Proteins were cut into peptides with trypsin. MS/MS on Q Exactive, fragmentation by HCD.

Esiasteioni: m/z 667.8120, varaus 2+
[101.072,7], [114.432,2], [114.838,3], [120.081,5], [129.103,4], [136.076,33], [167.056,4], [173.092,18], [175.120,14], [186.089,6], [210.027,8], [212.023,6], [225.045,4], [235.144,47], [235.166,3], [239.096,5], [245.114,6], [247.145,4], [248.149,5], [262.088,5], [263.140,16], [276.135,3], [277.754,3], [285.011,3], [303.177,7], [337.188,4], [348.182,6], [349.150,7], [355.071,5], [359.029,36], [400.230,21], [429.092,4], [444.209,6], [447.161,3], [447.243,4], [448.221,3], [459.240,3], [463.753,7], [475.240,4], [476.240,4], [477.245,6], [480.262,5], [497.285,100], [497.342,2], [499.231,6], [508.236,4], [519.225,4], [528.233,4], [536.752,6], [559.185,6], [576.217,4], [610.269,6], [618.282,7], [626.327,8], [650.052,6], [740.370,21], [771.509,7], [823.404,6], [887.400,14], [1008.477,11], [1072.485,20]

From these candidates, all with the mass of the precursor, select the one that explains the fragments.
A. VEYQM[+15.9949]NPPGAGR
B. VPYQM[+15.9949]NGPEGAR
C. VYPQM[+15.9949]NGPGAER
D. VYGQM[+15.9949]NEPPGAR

The peptide is VYGQM[+15.9949]NEPPGAR (D).

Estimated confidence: 99%
Matched peaks: y5 497.29, a2 235.14, Y immonium 136.08, y7 740.37, y4 400.23, y10 1072.49, b2 263.14, y1 175.12, y8 887.40, y6 626.33, int. YGQ 349.15, Q immonium 101.07, y11(2+) 618.28, y3 303.18, y8(2+) 444.21, int. GQ 186.09, y8-CH4SO 823.40, y9-H2O(2+) 499.23, y10(2+) 536.75, y5-NH3 480.26, int. M[+15.9949]N 262.09, y10-NH3(2+) 528.23, y9-CH4SO(2+) 476.24, y9(2+) 508.24, b4 448.22